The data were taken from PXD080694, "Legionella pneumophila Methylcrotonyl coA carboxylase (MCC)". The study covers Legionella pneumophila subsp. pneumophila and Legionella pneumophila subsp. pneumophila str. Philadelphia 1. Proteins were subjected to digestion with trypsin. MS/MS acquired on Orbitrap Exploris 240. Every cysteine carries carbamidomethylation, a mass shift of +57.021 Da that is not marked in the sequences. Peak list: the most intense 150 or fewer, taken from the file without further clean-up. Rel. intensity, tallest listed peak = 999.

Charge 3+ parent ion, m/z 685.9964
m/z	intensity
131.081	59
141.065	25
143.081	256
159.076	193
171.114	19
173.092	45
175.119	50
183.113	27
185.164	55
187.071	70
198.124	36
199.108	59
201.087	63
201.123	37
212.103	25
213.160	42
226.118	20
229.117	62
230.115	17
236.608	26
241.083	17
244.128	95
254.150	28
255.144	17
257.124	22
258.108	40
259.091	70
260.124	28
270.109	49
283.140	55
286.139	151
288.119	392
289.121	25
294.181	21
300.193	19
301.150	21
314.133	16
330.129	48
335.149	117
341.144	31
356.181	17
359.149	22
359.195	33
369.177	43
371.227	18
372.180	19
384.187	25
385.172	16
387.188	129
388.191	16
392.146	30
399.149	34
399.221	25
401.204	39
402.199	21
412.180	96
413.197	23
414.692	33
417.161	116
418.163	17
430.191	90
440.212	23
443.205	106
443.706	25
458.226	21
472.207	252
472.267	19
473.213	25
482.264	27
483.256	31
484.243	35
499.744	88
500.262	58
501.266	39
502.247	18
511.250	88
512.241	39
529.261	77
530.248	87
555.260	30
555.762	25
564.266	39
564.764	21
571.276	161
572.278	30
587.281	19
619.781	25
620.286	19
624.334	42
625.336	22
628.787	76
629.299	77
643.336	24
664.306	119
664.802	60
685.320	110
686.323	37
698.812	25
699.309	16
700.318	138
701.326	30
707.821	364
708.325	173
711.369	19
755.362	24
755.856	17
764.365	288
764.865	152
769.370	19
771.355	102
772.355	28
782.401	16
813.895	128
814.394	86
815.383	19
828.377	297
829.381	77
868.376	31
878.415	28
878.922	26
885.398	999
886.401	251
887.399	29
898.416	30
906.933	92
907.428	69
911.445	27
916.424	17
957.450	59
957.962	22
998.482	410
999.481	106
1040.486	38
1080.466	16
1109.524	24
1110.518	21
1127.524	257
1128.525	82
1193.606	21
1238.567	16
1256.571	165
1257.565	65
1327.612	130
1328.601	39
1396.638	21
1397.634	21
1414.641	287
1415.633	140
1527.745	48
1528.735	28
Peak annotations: 175.12 is y1 | 335.15 is y2 | 472.21 is y3 | 236.61 is y3²⁺ | 571.28 is y4 | 286.14 is y4²⁺ | 700.32 is y5 | 771.36 is y6 | 828.38 is y7 | 414.69 is y7²⁺ | 885.40 is y8 | 443.21 is y8²⁺ | 998.48 is y9 | 499.74 is y9²⁺ | 1127.52 is y10 | 564.27 is y10²⁺ | 1256.57 is y11 | 628.79 is y11²⁺ | 1327.61 is y12 | 664.31 is y12²⁺ | 1414.64 is y13 | 707.82 is y13²⁺ | 764.37 is y14²⁺ | 813.90 is y15²⁺ | 878.42 is y16²⁺ | 906.93 is y17²⁺ | 957.45 is y18²⁺ | 143.08 is b2 | 244.13 is b3 | 301.15 is b4 | 430.19 is b5 | 529.26 is b6 | 868.38 is y8-NH3 | 1109.52 is y10-H2O | 555.26 is y10-H2O²⁺ | 1238.57 is y11-H2O | 619.78 is y11-H2O²⁺ | 1396.64 is y13-H2O | 698.81 is y13-H2O²⁺ | 755.36 is y14-H2O²⁺ | 898.42 is y17-NH3²⁺ | 226.12 is b3-H2O | 283.14 is b4-H2O | 412.18 is b5-H2O | 511.25 is b6-H2O | 624.33 is b7-H2O | 711.37 is b8-H2O | 782.40 is b9-H2O | 911.45 is b10-H2O | 1040.49 is b11-H2O | 402.20 is a5 | 501.27 is a6 | 131.08 is int TG-CO | 141.07 is int TG-H2O | 159.08 is int TG | 171.11 is int LG | 173.09 is int AT | 183.11 is int IS-H2O | 185.16 is int VI-CO | 187.07 is int GE | 201.09 is int AE | 201.12 is int IS | 212.10 is int ATG-H2O | 213.16 is int VI | 229.12 is int EV | 230.12 is int ATG | 241.08 is int EE-H2O | 258.11 is int GAE | 259.09 is int EE | 270.11 is int TGE-H2O | 288.12 is int TGE | 300.19 is int VIS | 330.13 is int AEE | 371.23 is int VISA | 387.19 is int TGEV | 399.22 is int GEVI | 401.20 is int ISAE | 417.16 is int SAEE | 289.12 is int TGE M+1 | 388.19 is int TGEV M+1 | 418.16 is int SAEE M+1 | 443.71 is y8²⁺ M+1 | 473.21 is y3 M+1 | 555.76 is y10-H2O²⁺ M+1 | 564.76 is y10²⁺ M+1 | 572.28 is y4 M+1 | 620.29 is y11-H2O²⁺ M+1 | 625.34 is b7-H2O M+1 | 664.80 is y12²⁺ M+1 | 699.31 is y13-H2O²⁺ M+1 | 701.33 is y5 M+1 | 708.33 is y13²⁺ M+1 | 764.87 is y14²⁺ M+1 | 772.36 is y6 M+1 | 814.39 is y15²⁺ M+1 | 829.38 is y7 M+1 | 878.92 is y16²⁺ M+1 | 886.40 is y8 M+1 | 887.40 is y8 M+2 | 907.43 is y17²⁺ M+1 | 999.48 is y9 M+1 | 1110.52 is y10-H2O M+1 | 1128.53 is y10 M+1 | 1257.57 is y11 M+1 | 1397.63 is y13-H2O M+1 | 1415.63 is y13 M+1
Peptide matches:
  AATGEVISAEELGGAEVHCR	0.99
Molecular formula: C84H138N26O32S; Monoisotopic mass: 2054.9691 Da; Mass error: -0.8 ppm; Bond coverage: 18 of 19; Protein: Propionyl CoA carboxylase beta subunit (lpg1827, Q5ZUH1); Protein's organism: Legionella pneumophila; Order taken from the database: none